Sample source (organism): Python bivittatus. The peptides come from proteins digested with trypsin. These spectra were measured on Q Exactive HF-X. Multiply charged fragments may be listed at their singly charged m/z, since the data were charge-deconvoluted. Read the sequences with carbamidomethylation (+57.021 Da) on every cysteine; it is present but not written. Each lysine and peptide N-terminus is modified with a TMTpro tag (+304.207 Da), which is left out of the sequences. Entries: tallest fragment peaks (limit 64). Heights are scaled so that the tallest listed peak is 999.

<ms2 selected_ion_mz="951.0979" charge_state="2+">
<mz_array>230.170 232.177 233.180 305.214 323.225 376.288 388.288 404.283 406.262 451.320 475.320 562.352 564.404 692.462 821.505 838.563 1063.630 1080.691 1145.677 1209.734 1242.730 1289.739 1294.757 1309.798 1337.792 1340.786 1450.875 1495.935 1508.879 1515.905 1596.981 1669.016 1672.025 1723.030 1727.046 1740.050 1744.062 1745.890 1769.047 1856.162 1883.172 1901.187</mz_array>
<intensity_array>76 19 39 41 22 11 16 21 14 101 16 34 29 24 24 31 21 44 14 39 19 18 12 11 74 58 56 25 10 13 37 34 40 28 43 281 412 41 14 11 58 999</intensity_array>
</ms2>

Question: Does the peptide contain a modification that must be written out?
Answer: None.

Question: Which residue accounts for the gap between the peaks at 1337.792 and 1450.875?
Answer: A residue mass of 113.084, that of leucine or isoleucine (L/I), matches the observed gap of 113.083.

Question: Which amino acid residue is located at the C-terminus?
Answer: K, that is, lysine.

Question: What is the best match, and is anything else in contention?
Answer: TKLEEQLK, probability 99%

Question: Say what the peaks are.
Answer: 305.214 cleaved tag, 406.262 b1, 451.320 y1, 564.404 y2, 692.462 y3, 821.505 y4, 838.563 b2, 1063.630 y6, 1080.691 b4, 1209.734 b5, 1309.798 a6, 1337.792 b6, 1450.875 b7, 1495.935 y7, 1901.187 precursor

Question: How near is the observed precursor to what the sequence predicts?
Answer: The mass error is -0.1 ppm, as the calculated m/z is 951.0980.

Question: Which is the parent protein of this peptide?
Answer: GrpE protein homolog (GRPEL1, A0A9F2QV15), residues 71 to 78.

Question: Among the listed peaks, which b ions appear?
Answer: b1, b2, b4, b5, b6 and b7.

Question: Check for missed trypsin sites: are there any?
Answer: 1 found, after K2.